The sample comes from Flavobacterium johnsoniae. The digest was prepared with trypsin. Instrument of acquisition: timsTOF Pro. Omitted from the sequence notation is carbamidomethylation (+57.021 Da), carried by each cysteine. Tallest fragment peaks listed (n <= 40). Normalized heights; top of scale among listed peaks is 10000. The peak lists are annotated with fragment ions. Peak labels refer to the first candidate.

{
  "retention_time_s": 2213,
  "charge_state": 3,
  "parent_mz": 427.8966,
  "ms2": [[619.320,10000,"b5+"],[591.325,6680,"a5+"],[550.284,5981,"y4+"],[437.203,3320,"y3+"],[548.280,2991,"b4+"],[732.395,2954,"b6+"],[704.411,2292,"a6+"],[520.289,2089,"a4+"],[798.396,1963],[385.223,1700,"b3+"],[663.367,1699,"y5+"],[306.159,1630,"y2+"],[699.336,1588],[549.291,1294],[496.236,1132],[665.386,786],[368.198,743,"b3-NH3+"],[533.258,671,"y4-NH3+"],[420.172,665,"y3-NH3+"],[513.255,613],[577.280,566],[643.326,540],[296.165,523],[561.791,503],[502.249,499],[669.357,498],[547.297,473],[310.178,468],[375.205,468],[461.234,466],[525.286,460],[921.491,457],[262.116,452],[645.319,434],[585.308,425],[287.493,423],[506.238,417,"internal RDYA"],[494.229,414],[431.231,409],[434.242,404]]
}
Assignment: LRDYAILMMR [0.99]
Calculated mass: 1280.6733 Da; Precursor mass error: -4.2 ppm; Bond coverage: 6 of 9; Residues whose order the peaks leave open: L1-D3, M9-R10